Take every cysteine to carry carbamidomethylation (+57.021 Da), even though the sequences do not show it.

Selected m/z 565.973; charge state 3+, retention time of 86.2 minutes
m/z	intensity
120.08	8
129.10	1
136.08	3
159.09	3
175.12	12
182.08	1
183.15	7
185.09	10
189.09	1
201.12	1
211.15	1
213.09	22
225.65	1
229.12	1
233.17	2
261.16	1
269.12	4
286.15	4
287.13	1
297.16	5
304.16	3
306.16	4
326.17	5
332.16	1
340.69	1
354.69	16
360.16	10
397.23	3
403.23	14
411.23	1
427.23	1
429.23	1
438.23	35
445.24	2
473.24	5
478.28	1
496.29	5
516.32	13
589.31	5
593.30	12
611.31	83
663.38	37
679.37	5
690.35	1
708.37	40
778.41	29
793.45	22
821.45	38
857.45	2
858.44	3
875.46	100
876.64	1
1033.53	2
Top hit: ERPLDPLPDFIVER (99%)
Residues whose order the peaks leave open: E1-R2, P3-L4
Labelled peaks: immonium F (120.08) | y1 (175.12) | int. PL-CO (183.15) | int. DP-CO (185.09) | int. LD-CO (201.12) | int. PL (211.15) | int. DP (213.09) | int. LD (229.12) | int. FI-CO (233.17) | int. FI (261.16) | b2-NH3 (269.12) | b2 (286.15) | y2-NH3 (287.13) | b5-H2O 2+ (297.16) | y2 (304.16) | b5 2+ (306.16) | int. PLD (326.17) | b6 2+ (354.69) | int. PDF (360.16) | y3 (403.23) | b7 2+ (411.23) | y7-H2O 2+ (429.23) | y7 2+ (438.23) | int. LPDF (473.24) | b4-H2O (478.28) | b4 (496.29) | y4 (516.32) | b5-H2O (593.30) | b5 (611.31) | y5 (663.38) | b6-H2O (690.35) | b6 (708.37) | y6 (778.41) | a7 (793.45) | b7 (821.45) | y7-H2O (857.45) | y7-NH3 (858.44) | y7 (875.46) | b9 (1033.53)

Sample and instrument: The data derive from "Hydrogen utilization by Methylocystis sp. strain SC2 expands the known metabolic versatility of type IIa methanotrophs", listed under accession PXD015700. Source organism: Methylocystis hydrogenophila. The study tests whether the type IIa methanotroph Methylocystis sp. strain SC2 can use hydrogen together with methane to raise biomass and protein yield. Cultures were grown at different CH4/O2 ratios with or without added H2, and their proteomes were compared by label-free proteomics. Sample conditions: strain: SC2; material: cells. Protease for the digest: trypsin. The instrument in this experiment was Q Exactive.